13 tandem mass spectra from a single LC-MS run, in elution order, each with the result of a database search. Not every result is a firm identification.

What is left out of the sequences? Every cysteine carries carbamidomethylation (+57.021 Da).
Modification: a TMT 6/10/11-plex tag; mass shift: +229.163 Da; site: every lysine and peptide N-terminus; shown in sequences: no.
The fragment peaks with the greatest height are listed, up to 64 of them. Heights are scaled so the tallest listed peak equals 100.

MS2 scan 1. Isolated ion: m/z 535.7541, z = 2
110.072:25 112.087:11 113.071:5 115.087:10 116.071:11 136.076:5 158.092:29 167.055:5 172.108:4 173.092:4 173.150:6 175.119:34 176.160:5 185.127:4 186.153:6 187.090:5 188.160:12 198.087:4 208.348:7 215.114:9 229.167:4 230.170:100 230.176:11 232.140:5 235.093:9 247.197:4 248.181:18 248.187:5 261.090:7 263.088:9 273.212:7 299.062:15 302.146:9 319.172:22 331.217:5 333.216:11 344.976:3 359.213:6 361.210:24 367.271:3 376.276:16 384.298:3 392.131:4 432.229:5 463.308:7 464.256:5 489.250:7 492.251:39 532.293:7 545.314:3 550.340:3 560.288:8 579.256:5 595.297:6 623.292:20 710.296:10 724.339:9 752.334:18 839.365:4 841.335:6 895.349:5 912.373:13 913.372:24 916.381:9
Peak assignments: [(175.119, "y1"), (232.140, "y2"), (319.172, "y3"), (579.256, "y5"), (710.296, "y6"), (361.210, "b1"), (492.251, "b2"), (623.292, "b3"), (752.334, "b4"), (839.365, "b5"), (158.092, "y1-NH3"), (215.114, "y2-NH3"), (302.146, "y3-NH3"), (333.216, "a1"), (464.256, "a2"), (595.297, "a3"), (724.339, "a4"), (392.131, "internal MMQ(deam)"), (112.087, "immonium R-NH3"), (230.170, "intact tag")]
Leading candidate: MMMQ(deam)SGR
Match confidence: firm, 99%

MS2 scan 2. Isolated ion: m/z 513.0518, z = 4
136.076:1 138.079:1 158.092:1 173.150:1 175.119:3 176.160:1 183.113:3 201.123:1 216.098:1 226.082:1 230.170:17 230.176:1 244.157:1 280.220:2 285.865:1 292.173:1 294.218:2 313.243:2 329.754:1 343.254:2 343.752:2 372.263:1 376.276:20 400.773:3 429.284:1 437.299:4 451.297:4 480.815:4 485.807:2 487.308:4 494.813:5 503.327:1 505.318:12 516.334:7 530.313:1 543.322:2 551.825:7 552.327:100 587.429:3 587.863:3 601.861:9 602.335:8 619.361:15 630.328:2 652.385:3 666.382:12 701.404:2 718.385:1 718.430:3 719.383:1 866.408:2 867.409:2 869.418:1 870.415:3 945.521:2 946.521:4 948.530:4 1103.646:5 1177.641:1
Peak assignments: [(376.276, "y1"), (505.318, "y2"), (619.361, "y3"), (718.430, "y4"), (587.429, "b1"), (294.218, "b1++"), (343.752, "b2++"), (372.263, "b3++"), (400.773, "b4++"), (451.297, "b5++"), (494.813, "b6++"), (1103.646, "b7"), (552.327, "b7++"), (601.861, "b8++"), (666.382, "b9++"), (487.308, "y2-H2O"), (244.157, "y2-H2O++"), (602.335, "y3-NH3"), (701.404, "y4-NH3"), (485.807, "b6-H2O++"), (543.322, "b7-H2O++"), (216.098, "internal GGT"), (230.170, "intact tag")]
Leading candidate: KVGGTSDVEVNEK
Match confidence: firm, 99%

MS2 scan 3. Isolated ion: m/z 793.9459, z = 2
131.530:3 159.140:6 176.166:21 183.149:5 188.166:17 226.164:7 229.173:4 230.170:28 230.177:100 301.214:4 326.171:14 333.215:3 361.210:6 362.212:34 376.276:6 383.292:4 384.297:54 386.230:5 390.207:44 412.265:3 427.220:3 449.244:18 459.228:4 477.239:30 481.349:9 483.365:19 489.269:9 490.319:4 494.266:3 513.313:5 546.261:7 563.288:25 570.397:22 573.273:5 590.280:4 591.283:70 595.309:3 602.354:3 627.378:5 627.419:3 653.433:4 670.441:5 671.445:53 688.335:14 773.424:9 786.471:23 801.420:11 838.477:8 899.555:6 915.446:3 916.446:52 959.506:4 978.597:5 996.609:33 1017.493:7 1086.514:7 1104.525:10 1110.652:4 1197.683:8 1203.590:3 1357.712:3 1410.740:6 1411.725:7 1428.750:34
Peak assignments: [(376.276, "y1"), (490.319, "y2"), (627.378, "y3"), (361.210, "b1"), (489.269, "b2"), (602.354, "b3"), (959.506, "b6"), (427.220, "y5-H2O++"), (333.215, "a1"), (230.170, "intact tag")]
Leading candidate: MQILEDHNK via the M+1 peak
Match confidence: tentative, 60%

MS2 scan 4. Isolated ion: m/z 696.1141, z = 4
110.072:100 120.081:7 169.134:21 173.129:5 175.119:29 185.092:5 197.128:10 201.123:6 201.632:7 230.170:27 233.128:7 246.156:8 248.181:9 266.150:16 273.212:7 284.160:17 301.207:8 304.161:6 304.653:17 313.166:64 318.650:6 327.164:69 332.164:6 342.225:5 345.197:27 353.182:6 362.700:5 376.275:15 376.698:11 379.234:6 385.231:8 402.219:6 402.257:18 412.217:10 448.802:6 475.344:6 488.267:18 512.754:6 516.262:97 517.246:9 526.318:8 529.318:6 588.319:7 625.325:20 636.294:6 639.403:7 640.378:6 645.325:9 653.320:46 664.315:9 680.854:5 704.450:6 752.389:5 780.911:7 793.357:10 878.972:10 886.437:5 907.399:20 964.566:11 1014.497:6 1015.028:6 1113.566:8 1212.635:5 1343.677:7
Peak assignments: [(175.119, "y1"), (402.257, "y3"), (201.632, "y3++"), (680.854, "y12++"), (780.911, "y14++"), (878.972, "y16++"), (1015.028, "y19++"), (345.197, "b1"), (402.219, "b2"), (516.262, "b3"), (653.320, "b4"), (327.164, "b4++"), (752.389, "b5"), (376.698, "b5++"), (412.217, "b6++"), (512.754, "b8++"), (385.231, "y3-NH3"), (886.437, "y8-NH3"), (1014.497, "y9-NH3"), (1113.566, "y10-NH3"), (1212.635, "y11-NH3"), (1343.677, "y12-NH3"), (636.294, "b4-NH3"), (318.650, "b4-NH3++"), (645.325, "b11-H2O++"), (488.267, "a3"), (625.325, "a4"), (169.134, "internal PV-CO"), (173.129, "internal SI-CO"), (185.092, "internal SP"), (197.128, "internal PV"), (201.123, "internal SI"), (266.150, "internal SPV-H2O"), (284.160, "internal SPV"), (332.164, "internal SIM"), (110.072, "immonium H"), (230.170, "intact tag")]
Leading candidate: N(deam)GNHVANSPVSIMVVQSEIGDARR via the M+1 peak
Match confidence: fair, 80%

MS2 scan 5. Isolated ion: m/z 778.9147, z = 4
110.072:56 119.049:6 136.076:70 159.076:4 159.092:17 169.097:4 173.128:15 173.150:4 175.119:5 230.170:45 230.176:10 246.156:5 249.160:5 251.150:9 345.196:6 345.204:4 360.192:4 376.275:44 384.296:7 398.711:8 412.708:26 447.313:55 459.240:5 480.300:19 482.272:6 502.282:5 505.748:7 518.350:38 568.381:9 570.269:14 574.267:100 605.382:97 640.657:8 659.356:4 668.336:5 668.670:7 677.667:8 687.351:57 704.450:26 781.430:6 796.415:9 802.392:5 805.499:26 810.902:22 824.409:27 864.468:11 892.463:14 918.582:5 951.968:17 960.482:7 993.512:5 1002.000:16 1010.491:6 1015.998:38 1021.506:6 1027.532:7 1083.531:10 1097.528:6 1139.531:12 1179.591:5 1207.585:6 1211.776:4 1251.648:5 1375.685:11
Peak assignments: [(376.275, "y1"), (447.313, "y2"), (518.350, "y3"), (605.382, "y4"), (704.450, "y5"), (805.499, "y6"), (918.582, "y7"), (345.196, "b1"), (459.240, "b2"), (574.267, "b3"), (687.351, "b4"), (824.409, "b5"), (412.708, "b5++"), (1010.491, "b6"), (505.748, "b6++"), (1139.531, "b7"), (570.269, "b7++"), (810.902, "b11++"), (951.968, "b15++"), (1015.998, "b16++"), (677.667, "b16+++"), (1097.528, "b17++"), (802.392, "b11-NH3++"), (659.356, "a4"), (796.415, "a5"), (159.076, "internal SA"), (169.097, "internal PA"), (251.150, "internal LH"), (482.272, "internal PIRD"), (110.072, "immonium H"), (136.076, "immonium Y"), (159.092, "immonium W"), (230.170, "intact tag")]
Leading candidate: DNDLHWEPIRDPAGGQYLTVSAAK via the M+1 peak
Match confidence: firm, 99%

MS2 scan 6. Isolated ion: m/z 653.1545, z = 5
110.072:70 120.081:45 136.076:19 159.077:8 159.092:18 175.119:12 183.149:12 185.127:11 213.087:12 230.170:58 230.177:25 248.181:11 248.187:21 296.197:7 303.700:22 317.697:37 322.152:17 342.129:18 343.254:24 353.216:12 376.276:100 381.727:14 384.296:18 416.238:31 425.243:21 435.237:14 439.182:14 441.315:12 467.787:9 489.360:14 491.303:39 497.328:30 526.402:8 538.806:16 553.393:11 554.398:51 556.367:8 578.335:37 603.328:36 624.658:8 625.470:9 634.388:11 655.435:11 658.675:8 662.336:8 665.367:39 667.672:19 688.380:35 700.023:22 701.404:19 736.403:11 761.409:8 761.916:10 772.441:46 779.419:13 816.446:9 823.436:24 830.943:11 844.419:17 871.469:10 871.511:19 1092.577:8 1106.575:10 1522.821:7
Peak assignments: [(376.276, "y1"), (491.303, "y2"), (578.335, "y3"), (665.367, "y4"), (736.403, "y5"), (823.436, "y6"), (1092.577, "y18++"), (343.254, "b1"), (497.328, "b3"), (634.388, "b4"), (317.697, "b4++"), (353.216, "b5++"), (381.727, "b6++"), (425.243, "b7++"), (538.806, "b9++"), (603.328, "b10++"), (688.380, "b12++"), (1522.821, "b13"), (761.916, "b13++"), (624.658, "b16+++"), (667.672, "b17+++"), (700.023, "b18+++"), (416.238, "b7-H2O++"), (159.077, "internal SA"), (213.087, "internal PD"), (342.129, "internal PDE"), (439.182, "internal PDEP"), (110.072, "immonium H"), (120.081, "immonium F"), (230.170, "intact tag")]
Leading candidate: LPGHAGSINEVAFHPDEPIIISASSDK via the M+2 peak
Match confidence: firm, 99%

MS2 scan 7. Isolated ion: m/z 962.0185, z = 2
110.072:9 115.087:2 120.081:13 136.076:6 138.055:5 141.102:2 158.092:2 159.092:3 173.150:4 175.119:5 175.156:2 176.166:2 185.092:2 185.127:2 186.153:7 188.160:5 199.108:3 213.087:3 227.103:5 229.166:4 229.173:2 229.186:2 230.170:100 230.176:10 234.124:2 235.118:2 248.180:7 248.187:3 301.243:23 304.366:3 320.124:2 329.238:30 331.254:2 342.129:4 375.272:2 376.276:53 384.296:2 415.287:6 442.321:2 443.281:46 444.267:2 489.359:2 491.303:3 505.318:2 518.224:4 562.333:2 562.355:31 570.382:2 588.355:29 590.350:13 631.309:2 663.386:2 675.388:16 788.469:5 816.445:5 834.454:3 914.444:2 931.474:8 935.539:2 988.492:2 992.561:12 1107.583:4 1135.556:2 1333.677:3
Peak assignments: [(376.276, "y1"), (491.303, "y2"), (588.355, "y3"), (675.388, "y4"), (788.469, "y5"), (935.539, "y6"), (992.561, "y7"), (1107.583, "y8"), (1333.677, "y10"), (329.238, "b1"), (443.281, "b2"), (590.350, "b3"), (816.445, "b5"), (931.474, "b6"), (988.492, "b7"), (1135.556, "b8"), (914.444, "b6-NH3"), (301.243, "a1"), (415.287, "a2"), (562.355, "a3"), (185.092, "internal SP"), (199.108, "internal PE-CO"), (213.087, "internal PD"), (227.103, "internal PE"), (320.124, "internal N(deam)GF"), (342.129, "internal PEN(deam)"), (120.081, "immonium F"), (230.170, "intact tag")]
Leading candidate: VNFPEN(deam)GFLSPDK
Match confidence: firm, 99%

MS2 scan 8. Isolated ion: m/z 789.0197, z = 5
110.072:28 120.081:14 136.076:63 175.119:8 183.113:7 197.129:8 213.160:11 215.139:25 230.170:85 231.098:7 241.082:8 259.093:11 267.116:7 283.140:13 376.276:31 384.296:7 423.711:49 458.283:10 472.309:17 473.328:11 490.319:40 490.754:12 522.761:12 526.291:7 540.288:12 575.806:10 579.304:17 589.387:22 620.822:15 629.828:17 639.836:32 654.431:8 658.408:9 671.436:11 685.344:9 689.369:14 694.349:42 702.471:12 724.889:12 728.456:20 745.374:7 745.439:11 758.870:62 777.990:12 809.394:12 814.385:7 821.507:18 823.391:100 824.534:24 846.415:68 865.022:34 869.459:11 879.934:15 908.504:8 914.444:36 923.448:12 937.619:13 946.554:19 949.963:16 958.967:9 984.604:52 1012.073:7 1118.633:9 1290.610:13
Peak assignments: [(376.276, "y1"), (490.319, "y2"), (589.387, "y3"), (702.471, "y4"), (984.604, "y7"), (671.436, "y8++"), (728.456, "y9++"), (777.990, "y10++"), (821.507, "y11++"), (865.022, "y12++"), (946.554, "y13++"), (1012.073, "y14++"), (846.415, "b5"), (423.711, "b5++"), (522.761, "b7++"), (579.304, "b8++"), (629.828, "b9++"), (694.349, "b10++"), (758.870, "b11++"), (823.391, "b12++"), (879.934, "b13++"), (923.448, "b14++"), (958.967, "b15++"), (472.309, "y2-H2O"), (620.822, "b9-H2O++"), (685.344, "b10-H2O++"), (814.385, "b12-H2O++"), (914.444, "b14-H2O++"), (949.963, "b15-H2O++"), (1290.610, "b21-H2O++"), (197.129, "internal TL-H2O"), (213.160, "internal LV"), (215.139, "internal TL"), (231.098, "internal TE"), (241.082, "internal EE-H2O"), (259.093, "internal EE"), (283.140, "internal PGQ"), (658.408, "internal SVNK"), (136.076, "immonium Y"), (230.170, "intact tag")]
Leading candidate: SREEDPTLTEEEISAMYSSVNKPGQLVNK via the M+2 peak
Match confidence: firm, 99%

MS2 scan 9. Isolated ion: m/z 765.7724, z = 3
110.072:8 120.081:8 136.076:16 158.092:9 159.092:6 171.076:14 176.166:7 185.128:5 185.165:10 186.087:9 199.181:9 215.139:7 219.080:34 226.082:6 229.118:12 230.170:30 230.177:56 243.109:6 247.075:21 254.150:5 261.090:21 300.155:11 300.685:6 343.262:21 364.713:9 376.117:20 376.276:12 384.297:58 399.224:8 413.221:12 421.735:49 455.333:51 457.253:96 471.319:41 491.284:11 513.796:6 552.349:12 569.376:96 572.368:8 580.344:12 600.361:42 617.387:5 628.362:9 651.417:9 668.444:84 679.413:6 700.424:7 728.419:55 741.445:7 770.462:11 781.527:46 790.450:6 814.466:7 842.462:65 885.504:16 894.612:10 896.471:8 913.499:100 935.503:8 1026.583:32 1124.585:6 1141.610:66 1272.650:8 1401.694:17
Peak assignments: [(842.462, "y7"), (421.735, "y7++"), (457.253, "y8++"), (158.092, "y1-NH3"), (413.221, "y7-NH3++"), (896.471, "y8-NH3"), (186.087, "internal AGG"), (159.092, "immonium W"), (230.170, "intact tag")]
Leading candidate: GAAWAGGLLQRAAPCSLLPR via the M+1 peak
Match confidence: tentative, 45%

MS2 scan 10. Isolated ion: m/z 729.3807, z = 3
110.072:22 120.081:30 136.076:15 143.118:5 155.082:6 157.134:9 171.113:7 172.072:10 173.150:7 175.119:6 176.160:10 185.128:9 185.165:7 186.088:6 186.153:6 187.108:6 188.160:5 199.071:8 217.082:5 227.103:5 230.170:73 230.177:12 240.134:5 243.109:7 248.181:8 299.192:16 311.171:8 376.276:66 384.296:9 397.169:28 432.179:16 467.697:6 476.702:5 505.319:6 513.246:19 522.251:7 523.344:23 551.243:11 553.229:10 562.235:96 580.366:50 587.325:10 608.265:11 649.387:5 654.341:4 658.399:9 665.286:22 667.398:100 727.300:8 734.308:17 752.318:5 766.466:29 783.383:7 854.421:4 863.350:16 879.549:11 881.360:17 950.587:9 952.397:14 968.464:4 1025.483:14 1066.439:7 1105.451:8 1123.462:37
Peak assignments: [(376.276, "y1"), (523.344, "y2"), (580.366, "y3"), (667.398, "y4"), (766.466, "y5"), (879.549, "y6"), (950.587, "y7"), (397.169, "b1"), (551.243, "b3"), (608.265, "b4"), (665.286, "b5"), (752.318, "b6"), (881.360, "b7"), (952.397, "b8"), (1066.439, "b9"), (1123.462, "b10"), (649.387, "y4-H2O"), (654.341, "b6-H3PO4"), (734.308, "b6-H2O"), (783.383, "b7-H3PO4"), (863.350, "b7-H2O"), (854.421, "b8-H3PO4"), (968.464, "b9-H3PO4"), (1025.483, "b10-H3PO4"), (1105.451, "b10-H2O"), (143.118, "internal GL-CO"), (155.082, "internal PG"), (157.134, "internal LA-CO"), (171.113, "internal GL"), (172.072, "internal NG"), (185.128, "internal LA"), (186.088, "internal AN"), (187.108, "internal VS"), (199.071, "internal SE-H2O"), (217.082, "internal SE"), (243.109, "internal ANG"), (120.081, "immonium F"), (230.170, "intact tag")]
Leading candidate: S(ph)PGGGSEANGLALVSGFK
Match confidence: firm, 99%

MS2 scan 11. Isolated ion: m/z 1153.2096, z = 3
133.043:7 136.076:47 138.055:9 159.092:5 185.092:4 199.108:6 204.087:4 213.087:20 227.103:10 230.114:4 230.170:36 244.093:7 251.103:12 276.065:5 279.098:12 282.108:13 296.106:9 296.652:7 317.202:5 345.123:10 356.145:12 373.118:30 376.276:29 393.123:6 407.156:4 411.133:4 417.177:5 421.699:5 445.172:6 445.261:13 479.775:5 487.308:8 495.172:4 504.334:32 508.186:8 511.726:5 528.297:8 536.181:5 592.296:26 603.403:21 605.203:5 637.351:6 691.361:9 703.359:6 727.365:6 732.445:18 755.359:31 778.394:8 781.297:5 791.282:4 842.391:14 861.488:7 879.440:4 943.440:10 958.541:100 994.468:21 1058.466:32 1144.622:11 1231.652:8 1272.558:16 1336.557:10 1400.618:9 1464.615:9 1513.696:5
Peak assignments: [(376.276, "y1"), (504.334, "y2"), (603.403, "y3"), (732.445, "y4"), (861.488, "y5"), (958.541, "y6"), (479.775, "y6++"), (1144.622, "y7"), (1231.652, "y8"), (317.202, "b1"), (445.261, "b2"), (592.296, "b3"), (755.359, "b4"), (842.391, "b5"), (943.440, "b6"), (1058.466, "b7"), (1336.557, "b9"), (1464.615, "b10"), (487.308, "y2-NH3"), (528.297, "b3-CH4SO"), (691.361, "b4-CH4SO"), (778.394, "b5-CH4SO"), (879.440, "b6-CH4SO"), (994.468, "b7-CH4SO"), (1272.558, "b9-CH4SO"), (1400.618, "b10-CH4SO"), (1513.696, "b11-CH4SO"), (727.365, "a4"), (185.092, "internal PD-CO"), (199.108, "internal PE-CO"), (213.087, "internal PD"), (227.103, "internal PE"), (244.093, "internal DQ"), (251.103, "internal YS"), (276.065, "internal DC"), (279.098, "internal DY"), (356.145, "internal PEE"), (373.118, "internal PDC"), (393.123, "internal CYS-H2O"), (407.156, "internal YDQ"), (411.133, "internal CYS"), (495.172, "internal TDYD"), (536.181, "internal PDCY"), (133.043, "immonium C(cam)"), (136.076, "immonium Y"), (159.092, "immonium W"), (230.170, "intact tag")]
Leading candidate: SQM(ox)YSTDYDQILPDCYSWPEEVQK via the M+1 peak
Match confidence: firm, 99%

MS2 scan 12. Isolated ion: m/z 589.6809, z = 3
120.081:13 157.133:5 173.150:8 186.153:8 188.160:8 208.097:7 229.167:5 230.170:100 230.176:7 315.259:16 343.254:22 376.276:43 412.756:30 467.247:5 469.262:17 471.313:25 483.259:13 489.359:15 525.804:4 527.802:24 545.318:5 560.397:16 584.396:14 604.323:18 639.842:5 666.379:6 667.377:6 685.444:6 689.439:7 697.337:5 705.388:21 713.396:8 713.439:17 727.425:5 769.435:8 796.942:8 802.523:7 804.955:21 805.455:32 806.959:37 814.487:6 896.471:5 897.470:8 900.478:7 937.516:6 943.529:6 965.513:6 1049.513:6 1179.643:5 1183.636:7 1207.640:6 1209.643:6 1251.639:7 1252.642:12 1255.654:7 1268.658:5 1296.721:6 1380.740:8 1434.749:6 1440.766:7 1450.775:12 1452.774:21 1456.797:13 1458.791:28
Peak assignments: [(376.276, "y1"), (489.359, "y2"), (560.397, "y3"), (412.756, "y5++"), (527.802, "y7++"), (1183.636, "y8"), (1296.721, "y9"), (343.254, "b1"), (471.313, "b2"), (584.396, "b3"), (713.439, "b4"), (814.487, "b5"), (943.529, "b6"), (1207.640, "b8"), (315.259, "a1"), (685.444, "a4"), (1179.643, "a8"), (230.170, "intact tag")]
Leading candidate: LQLETEIEALK and a sodium ion in place of a proton (+21.982 Da), position not fixed by the fragments
Match confidence: good, 90%

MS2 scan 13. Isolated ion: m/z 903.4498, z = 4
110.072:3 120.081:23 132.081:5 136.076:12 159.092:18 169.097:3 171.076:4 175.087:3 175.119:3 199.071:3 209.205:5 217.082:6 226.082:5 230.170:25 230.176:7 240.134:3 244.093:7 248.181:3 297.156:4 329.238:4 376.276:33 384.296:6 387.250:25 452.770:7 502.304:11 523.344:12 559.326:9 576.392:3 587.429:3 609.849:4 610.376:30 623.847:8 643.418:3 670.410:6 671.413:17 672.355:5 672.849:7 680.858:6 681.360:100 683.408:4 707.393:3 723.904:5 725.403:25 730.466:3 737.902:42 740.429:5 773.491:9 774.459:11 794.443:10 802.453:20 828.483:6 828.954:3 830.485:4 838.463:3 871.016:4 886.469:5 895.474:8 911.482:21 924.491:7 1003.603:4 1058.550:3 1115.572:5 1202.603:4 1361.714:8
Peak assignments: [(376.276, "y1"), (523.344, "y2"), (610.376, "y3"), (725.403, "y4"), (911.482, "y5"), (1058.550, "y6"), (1115.572, "y7"), (1202.603, "y8"), (587.429, "b1"), (773.491, "b3"), (387.250, "b3++"), (452.770, "b4++"), (1003.603, "b5"), (502.304, "b5++"), (559.326, "b6++"), (623.847, "b7++"), (1361.714, "b8"), (681.360, "b8++"), (737.902, "b9++"), (794.443, "b10++"), (895.474, "b12++"), (707.393, "y4-H2O"), (672.355, "b8-H2O++"), (672.849, "b8-NH3++"), (828.954, "b11-H2O++"), (886.469, "b12-H2O++"), (199.071, "internal SE-H2O"), (217.082, "internal SE"), (226.082, "internal NE-H2O"), (244.093, "internal NE"), (120.081, "immonium F"), (159.092, "immonium W"), (230.170, "intact tag")]
Leading candidate: KADMVNEDLLSDGTSENESGFWDSFK via the M+2 peak
Match confidence: firm, 98%

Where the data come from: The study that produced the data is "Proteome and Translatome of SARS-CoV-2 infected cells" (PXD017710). Organism: Homo sapiens. Human cells were infected with SARS-CoV-2 and their proteome and translatome were profiled at 2, 6, 10 and 24 hours after infection. Samples were multiplexed with TMT labelling, with a bridge channel of control sample, and the pooled multiplex was fractionated by high-pH reversed-phase chromatography. The sample: run type: fraction series; material: cells; fraction: 4. Protein digestion was performed with trypsin. Peptides were fragmented with HCD and the spectra were recorded on Q Exactive HF.